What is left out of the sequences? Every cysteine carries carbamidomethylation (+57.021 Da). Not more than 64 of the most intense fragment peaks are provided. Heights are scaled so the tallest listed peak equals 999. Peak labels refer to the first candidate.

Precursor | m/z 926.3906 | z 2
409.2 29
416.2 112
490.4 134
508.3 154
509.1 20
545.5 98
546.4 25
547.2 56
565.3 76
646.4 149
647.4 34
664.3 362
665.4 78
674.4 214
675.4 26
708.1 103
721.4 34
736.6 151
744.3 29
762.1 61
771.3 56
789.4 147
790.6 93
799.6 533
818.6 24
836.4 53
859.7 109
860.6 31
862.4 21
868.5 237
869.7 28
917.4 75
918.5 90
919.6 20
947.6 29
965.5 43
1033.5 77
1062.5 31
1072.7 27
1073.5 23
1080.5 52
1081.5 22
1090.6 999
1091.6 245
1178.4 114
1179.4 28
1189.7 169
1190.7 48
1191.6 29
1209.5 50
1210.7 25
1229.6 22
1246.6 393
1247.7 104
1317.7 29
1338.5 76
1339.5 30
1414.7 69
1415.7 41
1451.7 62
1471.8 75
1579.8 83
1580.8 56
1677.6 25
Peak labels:
y9 1090.6
y16-H3PO4^2 799.6
y11 1246.6
b9-H3PO4 664.3
y9 isotope 1091.6
y5 674.4
y10 1189.7
b7-H3PO4 508.3
y14^2 736.6
y6 789.4
b13 1178.4
y3 416.2
y11 isotope 1247.7
y13^2 708.1
y4 545.5
y6 isotope 790.6
y7 918.5
b17-H3PO4 1579.8
b9-H3PO4 isotope 665.4
y8 1033.5
b15-H3PO4 1338.5
b8-H3PO4 565.3
y14 1471.8
y13 1414.7
b16-H3PO4 1451.7
b17-H3PO4 isotope 1580.8
b11-H3PO4 836.4
b13-H3PO4 1080.5
b14-H3PO4 1209.5
y10 isotope 1190.7
b12-H3PO4 965.5
y13 isotope 1415.7
b10-H3PO4 721.4
b15-H3PO4 isotope 1339.5
b9-H2O 744.3
y12 1317.7
b13 isotope 1179.4
y5 isotope 675.4
y4 isotope 546.4
b14-H3PO4 isotope 1210.7
b13-H3PO4 isotope 1081.5
y11-NH3 1229.6
b7-H3PO4 isotope 509.1
y7 isotope 919.6
Shortlist:
#1 GVGS(+79.97)GPAGVGDEDEELQR	high
Intensity explained: 82%
Cleavages seen: 12 of 17
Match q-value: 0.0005
Observed mass: 1850.767 Da
Order taken from the database: G1-S4, L16-R18

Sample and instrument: The study asks which phosphorylation events depend on the kinase TAR1 in Chlamydomonas reinhardtii under photoautotrophic nitrogen-deficient conditions with air containing 5% CO2. Wild type, the tar1-1 mutant and a third line (C1, probably a complemented line) were sampled at 0, 0.5 and 6 h, with four replicates each, for phosphoproteomics. Digestion of the proteins employed trypsin. The spectra were recorded on LTQ Orbitrap. Fragment m/z values are accurate only to about 0.5.